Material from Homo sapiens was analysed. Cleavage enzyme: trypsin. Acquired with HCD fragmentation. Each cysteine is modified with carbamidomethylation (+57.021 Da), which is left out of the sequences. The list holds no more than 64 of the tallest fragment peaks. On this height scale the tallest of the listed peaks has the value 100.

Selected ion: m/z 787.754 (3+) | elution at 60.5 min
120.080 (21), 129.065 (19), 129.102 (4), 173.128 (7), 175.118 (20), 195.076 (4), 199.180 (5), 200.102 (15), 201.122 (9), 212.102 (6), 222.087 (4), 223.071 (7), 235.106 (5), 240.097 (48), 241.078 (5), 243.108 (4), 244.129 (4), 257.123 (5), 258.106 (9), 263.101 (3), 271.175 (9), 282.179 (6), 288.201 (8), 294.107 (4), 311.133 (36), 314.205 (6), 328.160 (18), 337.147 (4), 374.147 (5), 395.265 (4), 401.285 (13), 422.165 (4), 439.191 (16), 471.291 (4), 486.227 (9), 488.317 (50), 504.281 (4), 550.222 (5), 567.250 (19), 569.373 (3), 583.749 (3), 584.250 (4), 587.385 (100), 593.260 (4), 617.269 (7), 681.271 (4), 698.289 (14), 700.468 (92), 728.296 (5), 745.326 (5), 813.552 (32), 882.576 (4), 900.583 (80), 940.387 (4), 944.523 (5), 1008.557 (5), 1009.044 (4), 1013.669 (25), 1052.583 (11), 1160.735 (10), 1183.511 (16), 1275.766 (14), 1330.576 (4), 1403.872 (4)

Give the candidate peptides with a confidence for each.
EQAQQMNQKDFLSLIVSILR
Posterior probability: 0.99

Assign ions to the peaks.
120.080: Imm-F
173.128: LS-CO internal
175.118: y1
200.102: QA internal
201.122: LS internal
235.106: DF-CO internal
240.097: b2-H2O
241.078: b2-NH3
243.108: NQ internal
244.129: KD internal
257.123: QQ internal
258.106: b2
263.101: DF internal
271.175: y2-NH3
288.201: y2
311.133: b3-H2O
314.205: LSL internal
328.160: QAQ internal
374.147: QMN internal
401.285: y3
439.191: b4-H2O
471.291: y4-NH3
486.227: NQKD internal
488.317: y4
504.281: KDFL internal
567.250: b5-H2O
569.373: y5-H2O
587.385: y5
698.289: b6-H2O
700.468: y6
813.552: y7
882.576: y8-H2O
900.583: y8
940.387: b8-H2O
944.523: y16-NH3++
1013.669: y9
1052.583: y18++
1160.735: y10
1183.511: b10-H2O
1275.766: y11
1330.576: b11-H2O

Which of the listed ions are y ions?
y1, y2, y3, y4, y5, y6, y7, y8, y9, y10, y11 and y18.

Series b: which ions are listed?
b2.